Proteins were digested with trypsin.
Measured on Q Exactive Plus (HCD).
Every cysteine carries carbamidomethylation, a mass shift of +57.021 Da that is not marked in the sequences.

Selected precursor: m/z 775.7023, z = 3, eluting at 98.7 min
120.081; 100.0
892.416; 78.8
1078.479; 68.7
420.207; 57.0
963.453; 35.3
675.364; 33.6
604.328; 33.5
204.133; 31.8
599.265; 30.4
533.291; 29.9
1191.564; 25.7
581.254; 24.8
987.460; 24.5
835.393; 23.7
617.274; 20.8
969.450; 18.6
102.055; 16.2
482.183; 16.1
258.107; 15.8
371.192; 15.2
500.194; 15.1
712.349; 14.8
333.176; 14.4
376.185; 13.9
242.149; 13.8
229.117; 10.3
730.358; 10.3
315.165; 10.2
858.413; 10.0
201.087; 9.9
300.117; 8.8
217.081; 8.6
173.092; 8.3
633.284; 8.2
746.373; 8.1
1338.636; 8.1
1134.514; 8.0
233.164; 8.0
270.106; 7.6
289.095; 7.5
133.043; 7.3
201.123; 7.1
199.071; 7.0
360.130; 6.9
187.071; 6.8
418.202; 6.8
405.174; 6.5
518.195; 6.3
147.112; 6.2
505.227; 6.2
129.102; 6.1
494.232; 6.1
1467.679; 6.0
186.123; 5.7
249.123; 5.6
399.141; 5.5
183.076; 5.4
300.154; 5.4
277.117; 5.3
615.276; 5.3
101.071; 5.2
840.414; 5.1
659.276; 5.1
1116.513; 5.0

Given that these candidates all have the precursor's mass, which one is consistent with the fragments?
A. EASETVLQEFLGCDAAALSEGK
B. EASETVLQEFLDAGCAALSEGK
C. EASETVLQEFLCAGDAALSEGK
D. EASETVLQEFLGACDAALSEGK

B: EASETVLQEFLDAGCAALSEGK. The counts of b and y ions that match are 17 for A, 20 for B, 17 for C and 17 for D.

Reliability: confident
What each peak is: 101.071 imm(Q), 102.055 a1, 120.081 imm(F), 129.102 y1-H2O, 133.043 imm(C(cam)), 147.112 y1, 173.092 a2, 183.076 b2-H2O, 186.123 y2-H2O, 187.071 int DA, 199.071 int SE-H2O, 201.087 b2, 201.123 int TV, 204.133 y2, 217.081 int SE, 229.117 int LD, 242.149 int LQ, 249.123 int EF-CO, 258.107 int QE, 270.106 b3-H2O, 277.117 int EF, 289.095 int AGC, 300.154 int LDA, 315.165 y3-H2O, 333.176 y3, 360.130 int AGCA, 371.192 int LQE, 376.185 int FLD, 405.174 int QEF, 418.202 y8²⁺, 420.207 y4, 500.194 b5-H2O, 505.227 int EFLD, 533.291 y5, 599.265 b6-H2O, 604.328 y6, 617.274 b6, 675.364 y7, 712.349 b7-H2O, 730.358 b7, 835.393 y8, 840.414 b8-H2O, 858.413 b8, 892.416 y9, 963.453 y10, 969.450 b9-H2O, 987.460 b9, 1078.479 y11, 1116.513 b10-H2O, 1191.564 y12, 1338.636 y13, 1467.679 y14